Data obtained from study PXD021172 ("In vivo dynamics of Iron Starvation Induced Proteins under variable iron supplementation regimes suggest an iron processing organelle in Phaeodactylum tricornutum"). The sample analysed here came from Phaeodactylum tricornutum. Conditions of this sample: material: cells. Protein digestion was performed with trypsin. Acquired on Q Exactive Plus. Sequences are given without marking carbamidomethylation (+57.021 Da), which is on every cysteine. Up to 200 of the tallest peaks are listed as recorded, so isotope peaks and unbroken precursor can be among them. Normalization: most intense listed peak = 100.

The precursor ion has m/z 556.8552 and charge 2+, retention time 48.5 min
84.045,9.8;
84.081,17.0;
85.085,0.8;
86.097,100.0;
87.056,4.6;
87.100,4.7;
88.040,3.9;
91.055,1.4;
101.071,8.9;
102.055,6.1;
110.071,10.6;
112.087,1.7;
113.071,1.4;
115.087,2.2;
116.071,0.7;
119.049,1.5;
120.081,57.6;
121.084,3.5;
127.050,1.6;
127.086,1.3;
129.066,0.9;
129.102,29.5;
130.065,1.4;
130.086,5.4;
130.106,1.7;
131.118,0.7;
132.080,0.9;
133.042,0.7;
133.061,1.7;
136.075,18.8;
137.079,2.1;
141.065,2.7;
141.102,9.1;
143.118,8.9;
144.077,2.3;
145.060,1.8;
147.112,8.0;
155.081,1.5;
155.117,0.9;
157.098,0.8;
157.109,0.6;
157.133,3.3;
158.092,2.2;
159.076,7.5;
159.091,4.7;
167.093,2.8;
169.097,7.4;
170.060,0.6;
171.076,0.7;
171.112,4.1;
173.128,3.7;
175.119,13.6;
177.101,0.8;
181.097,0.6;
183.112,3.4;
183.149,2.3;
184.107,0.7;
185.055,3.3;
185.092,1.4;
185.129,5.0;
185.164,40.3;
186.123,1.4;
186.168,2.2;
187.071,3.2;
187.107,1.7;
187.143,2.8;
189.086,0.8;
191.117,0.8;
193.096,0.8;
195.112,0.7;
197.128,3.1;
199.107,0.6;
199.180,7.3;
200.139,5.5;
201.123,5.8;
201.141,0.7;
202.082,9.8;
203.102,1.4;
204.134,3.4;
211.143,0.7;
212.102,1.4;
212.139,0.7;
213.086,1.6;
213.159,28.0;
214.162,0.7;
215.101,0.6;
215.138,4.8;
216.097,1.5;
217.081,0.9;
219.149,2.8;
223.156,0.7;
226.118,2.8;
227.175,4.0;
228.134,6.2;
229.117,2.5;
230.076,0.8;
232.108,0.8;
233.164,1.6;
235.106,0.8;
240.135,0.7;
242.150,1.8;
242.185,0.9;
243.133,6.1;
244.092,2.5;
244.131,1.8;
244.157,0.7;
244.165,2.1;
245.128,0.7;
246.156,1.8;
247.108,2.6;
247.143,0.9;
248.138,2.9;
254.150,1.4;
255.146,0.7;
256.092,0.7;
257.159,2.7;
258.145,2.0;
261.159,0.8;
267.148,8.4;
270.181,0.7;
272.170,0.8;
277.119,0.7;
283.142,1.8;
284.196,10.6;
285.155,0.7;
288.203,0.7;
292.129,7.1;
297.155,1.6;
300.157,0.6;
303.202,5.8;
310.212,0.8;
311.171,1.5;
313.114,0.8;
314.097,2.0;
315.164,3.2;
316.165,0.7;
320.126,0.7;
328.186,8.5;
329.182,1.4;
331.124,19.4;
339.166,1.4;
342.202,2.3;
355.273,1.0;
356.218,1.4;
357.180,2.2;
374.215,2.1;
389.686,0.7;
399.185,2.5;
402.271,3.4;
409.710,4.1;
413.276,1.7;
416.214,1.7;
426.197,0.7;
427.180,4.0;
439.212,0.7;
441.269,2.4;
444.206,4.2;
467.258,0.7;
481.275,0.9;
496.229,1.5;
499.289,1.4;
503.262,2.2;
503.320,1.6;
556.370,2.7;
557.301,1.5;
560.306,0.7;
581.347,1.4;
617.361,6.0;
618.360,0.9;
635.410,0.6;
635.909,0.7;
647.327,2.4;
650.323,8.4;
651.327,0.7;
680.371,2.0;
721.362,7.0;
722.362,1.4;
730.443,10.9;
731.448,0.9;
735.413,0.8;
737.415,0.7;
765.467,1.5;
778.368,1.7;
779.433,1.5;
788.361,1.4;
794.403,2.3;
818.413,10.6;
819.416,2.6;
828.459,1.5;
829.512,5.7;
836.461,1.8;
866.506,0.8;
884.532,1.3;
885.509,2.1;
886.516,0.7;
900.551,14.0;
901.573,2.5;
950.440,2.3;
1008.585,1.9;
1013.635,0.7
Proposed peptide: VLAVLNTVGVK [confident]
Modified residues: none; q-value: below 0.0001; Precursor neutral mass: 1111.696 Da; Order not fixed by the main ion series: G9-V10
Ions assigned: imm. K-NH3 (84.081), imm. K-NH3+i (85.085), imm. L/I (86.097), imm. N (87.056), imm. L/I+i (87.100), y1-H2O (129.102), y1-NH3 (130.086), y1-H2O+i (130.106), y1 (147.112), a2 (185.164), a2+i (186.168), b2 (213.159), b2+i (214.162), int(TVG-H2O) (240.135), int(TVG) (258.145), b3 (284.196), int(NTV-H2O) (297.155), y3 (303.202), int(LNT-H2O) (311.171), int(NTV) (315.164), int(NTV)+i (316.165), int(LNT) (329.182), y4 (402.271), y5 (503.320), y6 (617.361), y6+i (618.360), y7 (730.443), y7+i (731.448), y8 (829.512), y9 (900.551), y10 (1013.635)
Further peaks fit a co-eluting peptide: FFPAFEQAR/2 at m/z 556.78, with y1 (175.119), y2 (246.156), y3 (374.215), y5 (650.323), y6 (721.362), y7 (818.413)